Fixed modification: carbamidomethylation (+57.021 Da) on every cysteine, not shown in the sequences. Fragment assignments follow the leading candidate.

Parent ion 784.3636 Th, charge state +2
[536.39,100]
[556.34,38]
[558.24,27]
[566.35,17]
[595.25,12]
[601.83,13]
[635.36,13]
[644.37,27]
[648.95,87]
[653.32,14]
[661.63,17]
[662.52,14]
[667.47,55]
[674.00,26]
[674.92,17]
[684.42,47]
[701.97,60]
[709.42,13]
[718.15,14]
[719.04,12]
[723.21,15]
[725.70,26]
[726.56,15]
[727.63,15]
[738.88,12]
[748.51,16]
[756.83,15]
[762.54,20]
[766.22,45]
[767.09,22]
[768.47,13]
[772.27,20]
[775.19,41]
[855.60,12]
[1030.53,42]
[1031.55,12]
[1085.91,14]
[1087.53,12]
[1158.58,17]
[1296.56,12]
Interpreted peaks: y(7) (748.51) | y(12) (1296.56) | y(12) 2+ (648.95) | y(13) 2+ (684.42) | b(7) (723.21) | b(10) (1030.53) | b(11) (1087.53) | b(12) (1158.58) | b(14) 2+ (701.97) | parent-H2O 2+ (775.19) | b(10) isotope (1031.55)
Candidates:
1. LSAPCHGPPLGAEN[+0.9840]F [secure]
Elemental formula: C69H102N18O22S | Calculated monoisotopic mass: 1566.7137 Da | Matched intensity: 35% | Bonds covered: 8 of 14 | Protein match: IgGFc-binding protein (FCGBP, Q9Y6R7) | Measured neutral mass: 1566.713 Da | Residues the ladder does not order: L1-S2, P4-G7, P9-L10, E13-N14

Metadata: The sample was sourced from Homo sapiens. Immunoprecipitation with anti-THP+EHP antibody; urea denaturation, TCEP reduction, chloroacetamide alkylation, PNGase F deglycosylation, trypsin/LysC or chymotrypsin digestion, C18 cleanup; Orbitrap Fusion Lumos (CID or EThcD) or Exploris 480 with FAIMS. Experimental condition: method: Orbitrap Fusion Lumos, chymotrypsin digest, CID. Proteins were cut into peptides with chymotrypsin. The experiment used CID for fragmentation. Fragments were measured at unit resolution, so match them within 0.5 m/z.